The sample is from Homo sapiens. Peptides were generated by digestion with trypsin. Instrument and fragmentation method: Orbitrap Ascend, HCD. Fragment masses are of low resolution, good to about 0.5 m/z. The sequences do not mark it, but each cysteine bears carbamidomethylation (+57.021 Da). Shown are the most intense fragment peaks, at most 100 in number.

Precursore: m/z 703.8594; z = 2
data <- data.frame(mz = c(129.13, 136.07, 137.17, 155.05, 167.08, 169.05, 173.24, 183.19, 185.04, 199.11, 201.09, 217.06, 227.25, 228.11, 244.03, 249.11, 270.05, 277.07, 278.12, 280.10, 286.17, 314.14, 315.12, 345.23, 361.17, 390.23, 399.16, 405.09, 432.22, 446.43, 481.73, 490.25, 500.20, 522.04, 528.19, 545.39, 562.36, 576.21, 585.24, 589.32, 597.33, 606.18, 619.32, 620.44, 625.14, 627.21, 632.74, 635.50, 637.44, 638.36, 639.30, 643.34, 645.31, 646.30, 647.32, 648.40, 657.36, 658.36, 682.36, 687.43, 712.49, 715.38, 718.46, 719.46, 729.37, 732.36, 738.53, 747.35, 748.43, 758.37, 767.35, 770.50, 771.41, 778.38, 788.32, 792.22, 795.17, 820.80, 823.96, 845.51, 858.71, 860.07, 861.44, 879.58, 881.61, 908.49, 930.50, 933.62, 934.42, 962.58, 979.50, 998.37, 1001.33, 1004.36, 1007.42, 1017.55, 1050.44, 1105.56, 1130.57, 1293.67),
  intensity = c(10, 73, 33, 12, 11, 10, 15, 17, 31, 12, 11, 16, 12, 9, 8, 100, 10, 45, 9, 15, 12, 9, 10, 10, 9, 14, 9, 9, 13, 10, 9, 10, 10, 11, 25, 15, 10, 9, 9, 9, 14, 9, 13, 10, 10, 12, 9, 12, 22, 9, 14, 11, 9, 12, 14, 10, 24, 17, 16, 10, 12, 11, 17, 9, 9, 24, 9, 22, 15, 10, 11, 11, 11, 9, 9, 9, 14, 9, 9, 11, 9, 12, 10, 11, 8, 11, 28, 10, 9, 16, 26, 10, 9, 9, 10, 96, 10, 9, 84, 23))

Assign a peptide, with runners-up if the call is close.
IYLSCLEELMK[+8.0142]
Chance of being right: 99%
Could also be: nothing close

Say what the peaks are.
155.05 is y1, 286.17 is y2, 399.16 is y3, 528.19 is y4, 657.36 is y5, 770.50 is y6, 930.50 is y7, 1017.55 is y8, 1130.57 is y9, 1293.67 is y10, 647.32 is y10²⁺, 277.07 is b2, 390.23 is b3, 619.32 is b5-H2O, 732.36 is b6-H2O, 861.44 is b7-H2O, 249.11 is a2, 136.07 is immonium Y

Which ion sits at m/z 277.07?
The m/z 277.07 peak is b2, meaning the first 2 residues (IY), charge 1+.

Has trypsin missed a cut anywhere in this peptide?
Missed cleavages: none.

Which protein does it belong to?
Pachytene checkpoint protein 2 homolog (TRIP13, Q15645), residues 330 to 340.